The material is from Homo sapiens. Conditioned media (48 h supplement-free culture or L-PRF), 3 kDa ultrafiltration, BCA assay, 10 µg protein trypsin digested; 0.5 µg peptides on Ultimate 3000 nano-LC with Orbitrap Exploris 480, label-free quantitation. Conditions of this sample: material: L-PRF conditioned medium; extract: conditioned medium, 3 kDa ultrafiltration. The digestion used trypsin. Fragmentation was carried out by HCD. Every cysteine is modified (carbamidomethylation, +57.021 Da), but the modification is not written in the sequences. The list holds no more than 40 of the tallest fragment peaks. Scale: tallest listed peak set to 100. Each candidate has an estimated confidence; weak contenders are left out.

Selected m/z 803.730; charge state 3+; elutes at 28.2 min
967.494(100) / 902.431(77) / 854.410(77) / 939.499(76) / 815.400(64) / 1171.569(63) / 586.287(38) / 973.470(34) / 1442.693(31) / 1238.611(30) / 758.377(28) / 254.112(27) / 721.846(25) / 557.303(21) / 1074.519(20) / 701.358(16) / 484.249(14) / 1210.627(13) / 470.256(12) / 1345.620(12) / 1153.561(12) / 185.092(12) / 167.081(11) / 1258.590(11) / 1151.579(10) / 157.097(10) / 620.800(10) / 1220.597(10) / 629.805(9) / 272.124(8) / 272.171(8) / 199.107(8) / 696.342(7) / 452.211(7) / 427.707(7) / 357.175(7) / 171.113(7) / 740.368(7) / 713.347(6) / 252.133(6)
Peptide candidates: {"ASPRPSSGNIPSSPTASGGGSPTSPR": "99%"}
Modifications: none
Elemental formula: C98H161N33O38
Backbone bonds with an ion: 13 of 25
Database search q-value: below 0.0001
From protein: Bridging integrator 2 (BIN2, Q9UBW5)
Location: 424-449
Protein's organism: Homo sapiens
Measured neutral mass: 2408.168 Da
Order not shown by the fragments: A1-G8, P11-S12, G20-S21, P22-S24, P25-R26
Peak identities: 157.10 is int. SP-CO, 167.08 is int. SP-H2O, 171.11 is int. PT-CO, 185.09 is int. SP, 199.11 is int. PT, 254.11 is int. PSS-H2O, 272.12 is int. PSS, 272.17 is y2, 357.18 is int. SPTA, 427.71 is b9++, 484.25 is b10++, 557.30 is y5, 586.29 is y13++, 620.80 is y14-H2O++, 629.81 is y14++, 701.36 is y7, 721.85 is y16++, 740.37 is b8, 758.38 is y8, 815.40 is y9, 854.41 is b9, 902.43 is y10, 939.50 is a10, 967.49 is b10, 973.47 is y11, 1074.52 is y12, 1151.58 is b12, 1153.56 is y13-H2O, 1171.57 is y13, 1220.60 is b13-H2O, 1238.61 is b13, 1258.59 is y14, 1442.69 is y16